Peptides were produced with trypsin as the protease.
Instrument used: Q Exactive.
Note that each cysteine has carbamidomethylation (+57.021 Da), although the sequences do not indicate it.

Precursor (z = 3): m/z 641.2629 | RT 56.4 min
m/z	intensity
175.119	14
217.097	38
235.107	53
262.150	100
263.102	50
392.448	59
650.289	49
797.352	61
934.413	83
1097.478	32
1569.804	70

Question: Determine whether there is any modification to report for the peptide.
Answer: No, none to report.

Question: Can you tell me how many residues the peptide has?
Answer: A total of 15 residues.

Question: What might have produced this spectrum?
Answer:
1. FDVDSCTYHFSWDSR: 0.99

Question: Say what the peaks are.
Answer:
| m/z | ion |
|---|---|
| 175.12 | y1+ |
| 235.11 | a2+ |
| 262.15 | y2+ |
| 263.10 | b2+ |
| 650.29 | y5+ |
| 797.35 | y6+ |
| 934.41 | y7+ |
| 1097.48 | y8+ |

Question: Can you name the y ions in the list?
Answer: y1, y2, y5, y6, y7 and y8.

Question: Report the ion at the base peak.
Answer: At m/z 262.150 the ion is y2+, which denotes the last 2 residues (SR), charge 1+.

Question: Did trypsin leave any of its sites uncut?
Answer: Missed cleavages: none.